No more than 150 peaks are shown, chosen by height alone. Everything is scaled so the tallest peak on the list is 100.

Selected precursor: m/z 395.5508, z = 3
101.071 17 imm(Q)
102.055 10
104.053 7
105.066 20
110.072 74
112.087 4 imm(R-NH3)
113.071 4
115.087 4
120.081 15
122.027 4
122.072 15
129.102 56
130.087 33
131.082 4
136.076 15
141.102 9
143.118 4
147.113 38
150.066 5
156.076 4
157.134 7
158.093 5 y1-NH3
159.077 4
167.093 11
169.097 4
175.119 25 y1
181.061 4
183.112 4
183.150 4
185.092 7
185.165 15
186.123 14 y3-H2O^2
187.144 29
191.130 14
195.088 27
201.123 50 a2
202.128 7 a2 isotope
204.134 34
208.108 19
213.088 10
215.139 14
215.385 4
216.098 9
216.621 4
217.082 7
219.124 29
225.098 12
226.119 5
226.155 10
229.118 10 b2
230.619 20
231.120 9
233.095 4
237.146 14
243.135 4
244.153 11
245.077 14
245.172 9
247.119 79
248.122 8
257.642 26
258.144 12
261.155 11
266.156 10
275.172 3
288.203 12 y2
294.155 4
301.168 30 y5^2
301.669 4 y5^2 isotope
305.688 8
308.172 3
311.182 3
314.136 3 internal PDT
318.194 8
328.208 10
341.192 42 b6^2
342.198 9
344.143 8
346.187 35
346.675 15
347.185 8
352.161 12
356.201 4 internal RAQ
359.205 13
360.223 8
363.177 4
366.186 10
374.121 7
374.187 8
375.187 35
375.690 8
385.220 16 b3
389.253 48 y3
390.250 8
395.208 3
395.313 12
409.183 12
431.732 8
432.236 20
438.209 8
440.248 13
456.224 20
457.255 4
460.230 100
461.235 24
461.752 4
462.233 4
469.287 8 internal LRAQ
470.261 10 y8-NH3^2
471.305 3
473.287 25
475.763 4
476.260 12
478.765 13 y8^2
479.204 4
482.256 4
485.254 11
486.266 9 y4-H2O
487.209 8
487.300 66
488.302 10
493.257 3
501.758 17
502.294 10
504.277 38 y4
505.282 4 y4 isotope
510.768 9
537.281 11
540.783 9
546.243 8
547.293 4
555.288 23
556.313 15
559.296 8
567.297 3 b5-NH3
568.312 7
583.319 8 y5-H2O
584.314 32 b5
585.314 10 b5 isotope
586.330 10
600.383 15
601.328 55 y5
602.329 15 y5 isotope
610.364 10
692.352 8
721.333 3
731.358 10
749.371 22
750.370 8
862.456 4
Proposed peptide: DLRAQPDTLR 99%
Molecular formula: C49H85N17O17
Share of listed intensity explained: 23%
Cleavages seen: 7 of 9
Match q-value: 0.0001
From protein: Rho-related GTP-binding protein RhoG (Rhog, P84096)
Protein's organism: Mus musculus
Precursor neutral mass: 1183.631 Da
Order not fixed by the main ion series: D1-L2, A4-Q5

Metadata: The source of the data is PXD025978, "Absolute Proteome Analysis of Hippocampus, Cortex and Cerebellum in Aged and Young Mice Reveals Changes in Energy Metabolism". This sample is of Mus musculus origin. Sample details: strain: C57BL/10J; extract: SDS lysate, MED FASP LysC and trypsin digest. Proteins were digested with trypsin. Tandem mass spectra were obtained on Q Exactive HF by means of HCD fragmentation.